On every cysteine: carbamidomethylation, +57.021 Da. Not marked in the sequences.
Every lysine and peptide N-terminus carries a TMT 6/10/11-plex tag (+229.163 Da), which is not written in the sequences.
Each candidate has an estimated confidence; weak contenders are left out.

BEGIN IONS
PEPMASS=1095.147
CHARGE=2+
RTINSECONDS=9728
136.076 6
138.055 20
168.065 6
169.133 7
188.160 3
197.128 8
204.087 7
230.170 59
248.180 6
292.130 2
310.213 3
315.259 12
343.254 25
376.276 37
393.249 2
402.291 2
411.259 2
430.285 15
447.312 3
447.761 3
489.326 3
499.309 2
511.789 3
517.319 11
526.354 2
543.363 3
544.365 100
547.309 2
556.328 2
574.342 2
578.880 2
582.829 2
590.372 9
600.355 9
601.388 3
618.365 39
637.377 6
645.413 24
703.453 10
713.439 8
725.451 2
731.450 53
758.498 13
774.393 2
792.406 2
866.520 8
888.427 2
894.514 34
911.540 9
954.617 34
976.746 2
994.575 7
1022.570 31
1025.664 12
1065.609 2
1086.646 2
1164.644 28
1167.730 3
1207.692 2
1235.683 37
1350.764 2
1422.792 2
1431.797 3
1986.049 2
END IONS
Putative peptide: ISSTLYQAAAPVLTPAK
Assignment confidence: high
Competing matches: none close
Formula: C95[13C]8H171N21[15N]2O28
Calculated mass: 2188.2873 Da
Intensity explained: 87%
Backbone bonds with an ion: 14 of 16
Protein: Dolichyl-diphosphooligosaccharide--protein glycosyltransferase subunit KCP2 (KRTCAP2, Q8N6L1)
Location: 111-127
Protein's organism: Homo sapiens
Order not shown by the fragments: P11-V12
Labelled peaks: immonium Y at 136.08; internal PV-CO at 169.13; internal PV at 197.13; intact tag at 230.17; internal YQ at 292.13; internal PVL at 310.21; a1 at 315.26; b1 at 343.25; y1 at 376.28; a2 at 402.29; internal PVLT at 411.26; b2 at 430.29; y2 at 447.31; a3 at 489.33; b3-H2O at 499.31; b3 at 517.32; y3-H2O at 526.35; y3 at 544.37; a4 at 590.37; b4-H2O at 600.36; b4 at 618.37; y4 at 645.41; a5 at 703.45; b5-H2O at 713.44; b5 at 731.45; y5 at 758.50; a6 at 866.52; b6 at 894.51; y7 at 954.62; a7 at 994.58; b7 at 1022.57; y8 at 1025.66; precursor-NH3++ at 1086.65; b9 at 1164.64; y10 at 1167.73; a10 at 1207.69; b10 at 1235.68; b12 at 1431.80

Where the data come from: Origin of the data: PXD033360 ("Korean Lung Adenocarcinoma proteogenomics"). Material from Homo sapiens was analysed. Proteins were digested with trypsin. The spectra come from Q Exactive, and fragmentation was by HCD.